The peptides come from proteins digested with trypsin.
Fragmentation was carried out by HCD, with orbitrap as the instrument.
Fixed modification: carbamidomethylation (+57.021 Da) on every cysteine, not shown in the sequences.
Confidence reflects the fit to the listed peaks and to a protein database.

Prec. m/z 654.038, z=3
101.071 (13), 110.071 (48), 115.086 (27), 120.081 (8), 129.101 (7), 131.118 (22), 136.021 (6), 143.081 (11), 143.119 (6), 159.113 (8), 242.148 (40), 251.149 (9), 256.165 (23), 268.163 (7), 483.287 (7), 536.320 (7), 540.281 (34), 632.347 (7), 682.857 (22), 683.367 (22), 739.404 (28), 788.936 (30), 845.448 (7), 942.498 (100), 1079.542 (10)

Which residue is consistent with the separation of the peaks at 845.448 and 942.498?
The gap amounts to 97.050; the matching residue is proline (P) at residue mass 97.053.

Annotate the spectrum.
y_8+ (845.448); y_9+ +P (942.498); y_10+ +H (1079.542); y_10++ (540.281); y_12++ +AL (632.347); y_13++ +T (682.857); y_14++ +L (739.404); y_15++ +V (788.936); b_2+ +AA (143.081); b_3+ +L (256.165); b_5+ +QV (483.287); a_2+ (115.086); int(LQ) (242.148); int(LH) (251.149); immonium Q (101.071); immonium H (110.071)

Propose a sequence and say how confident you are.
{"AALQVLTALHPEVASQVGR": "confident, 99%"}

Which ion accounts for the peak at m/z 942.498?
The peak at m/z 942.498 is y_9+: the last 9 residues (PEVASQVGR), charge 1+.

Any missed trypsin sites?
Missed sites: 0.